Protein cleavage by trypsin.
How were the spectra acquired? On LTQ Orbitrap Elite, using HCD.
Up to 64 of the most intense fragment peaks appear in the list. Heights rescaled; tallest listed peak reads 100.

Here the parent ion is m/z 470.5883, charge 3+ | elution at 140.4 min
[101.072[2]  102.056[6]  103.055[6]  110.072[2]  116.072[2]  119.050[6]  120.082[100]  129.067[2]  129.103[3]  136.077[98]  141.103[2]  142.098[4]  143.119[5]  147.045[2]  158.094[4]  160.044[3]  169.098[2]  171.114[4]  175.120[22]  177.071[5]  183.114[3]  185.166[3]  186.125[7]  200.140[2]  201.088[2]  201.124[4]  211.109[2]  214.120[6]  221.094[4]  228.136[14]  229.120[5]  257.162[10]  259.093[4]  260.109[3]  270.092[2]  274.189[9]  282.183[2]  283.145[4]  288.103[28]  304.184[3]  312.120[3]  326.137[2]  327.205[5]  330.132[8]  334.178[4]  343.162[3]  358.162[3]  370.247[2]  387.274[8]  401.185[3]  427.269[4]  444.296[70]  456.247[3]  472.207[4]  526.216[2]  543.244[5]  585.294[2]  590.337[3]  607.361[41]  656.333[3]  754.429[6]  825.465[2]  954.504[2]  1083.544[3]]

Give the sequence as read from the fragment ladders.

At charge 3+, a precursor m/z of 470.5883 gives a neutral mass of 1408.743 Da.

y series, C-terminal residue first, counted from water plus a proton (19.018):
y1 175.120: +156.102 = R
y2 274.189: +99.069 = V
y3 387.274: +113.085 = L/I
y4 444.296: +57.022 = G
y5 607.361: +163.065 = Y
y6 754.429: +147.068 = F
y7 825.465: +71.036 = A
y8 954.504: +129.039 = E
y9 1083.544: +129.040 = E
Taking the last y ion from MH+ leaves 326.21 = a stretch of undetermined residues

b-ion ladder, read starting at the N-terminus, from a single proton (1.007):
b2 228.136: +227.129 = maybe A + R, or L/I + N, or Q + V; order not shown
b3 327.205: +99.069 = V
b4 456.247: +129.042 = E
b5 585.294: +129.047 = E
b6 656.333: +71.039 = A

Sequence with mass gaps: (227.129 Da)VEEAFYGLVR. L stands for leucine or isoleucine, which have the same mass.

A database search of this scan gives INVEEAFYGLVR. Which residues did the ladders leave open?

227.129 = IN (calculated 227.127)
The peptide's calculated mass is 1408.735 Da.

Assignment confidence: 99%
Peaks accounted for: 102.056 -> immonium E, 120.082 -> immonium F, 136.077 -> immonium Y, 143.119 -> internal-GL-CO, 158.094 -> y1-NH3+, 171.114 -> internal-GL, 175.120 -> y1+, 186.125 -> internal-NV-CO, 200.140 -> a2+, 201.088 -> internal-EA, 201.124 -> internal-VE-CO, 211.109 -> b2-NH3+, 214.120 -> internal-NV, 221.094 -> internal-YG, 228.136 -> b2+, 229.120 -> internal-VE, 257.162 -> y2-NH3+, 259.093 -> internal-EE, 274.189 -> y2+, 304.184 -> y5++, 312.120 -> internal-EEA-H2O, 327.205 -> b3+, 330.132 -> internal-EEA, 334.178 -> internal-YGL, 343.162 -> internal-NVE, 358.162 -> internal-VEE, 370.247 -> y3-NH3+, 387.274 -> y3+, 427.269 -> y4-NH3+, 444.296 -> y4+, 456.247 -> b4+, 472.207 -> internal-NVEE, 585.294 -> b5+, 590.337 -> y5-NH3+, 607.361 -> y5+, 656.333 -> b6+, 754.429 -> y6+, 825.465 -> y7+, 954.504 -> y8+, 1083.544 -> y9+